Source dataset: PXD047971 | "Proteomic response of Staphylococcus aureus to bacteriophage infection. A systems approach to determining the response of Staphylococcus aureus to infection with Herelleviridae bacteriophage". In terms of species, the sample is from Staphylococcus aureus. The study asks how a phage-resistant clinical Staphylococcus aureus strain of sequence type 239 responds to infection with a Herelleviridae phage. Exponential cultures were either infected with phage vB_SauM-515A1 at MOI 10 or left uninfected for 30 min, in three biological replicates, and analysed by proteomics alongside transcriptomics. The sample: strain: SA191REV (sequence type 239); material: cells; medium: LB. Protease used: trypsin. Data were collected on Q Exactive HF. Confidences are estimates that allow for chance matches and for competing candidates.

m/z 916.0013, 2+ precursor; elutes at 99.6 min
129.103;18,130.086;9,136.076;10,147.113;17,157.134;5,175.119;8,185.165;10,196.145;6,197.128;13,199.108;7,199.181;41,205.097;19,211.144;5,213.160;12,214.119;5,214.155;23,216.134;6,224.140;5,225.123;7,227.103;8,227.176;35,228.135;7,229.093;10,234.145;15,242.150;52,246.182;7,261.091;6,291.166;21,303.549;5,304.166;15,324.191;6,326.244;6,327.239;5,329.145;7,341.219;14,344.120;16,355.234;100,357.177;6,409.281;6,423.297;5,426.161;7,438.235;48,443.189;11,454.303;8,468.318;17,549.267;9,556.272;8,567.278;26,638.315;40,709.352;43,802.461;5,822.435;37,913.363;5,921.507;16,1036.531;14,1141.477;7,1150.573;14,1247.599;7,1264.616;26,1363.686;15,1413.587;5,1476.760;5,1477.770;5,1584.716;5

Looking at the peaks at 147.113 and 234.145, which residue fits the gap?
For a gap of 87.032, the match is serine (S), with residue mass 87.032.

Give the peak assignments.
147.113,y1
234.145,y2
291.166,y3
438.235,y4
567.278,y5
638.315,y6
709.352,y7
822.435,y8
921.507,y9
1036.531,y10
1150.573,y11
1264.616,y12
1363.686,y13
1476.760,y14
227.176,b2
355.234,b3
468.318,b4
129.103,y1-H2O
130.086,y1-NH3
216.134,y2-H2O
549.267,y5-H2O
1247.599,y12-NH3
199.181,a2
327.239,a3
185.165,internal LV-CO
205.097,internal FG
213.160,internal LV
214.119,internal VN
214.155,internal LQ-CO
229.093,internal NN
242.150,internal LQ
329.145,internal NDV
341.219,internal QLV
344.120,internal NND
443.189,internal VNND
454.303,internal LQLV
1477.770,y14 13C

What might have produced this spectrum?
ILQLVNNDVLAAEFGSK - 0.99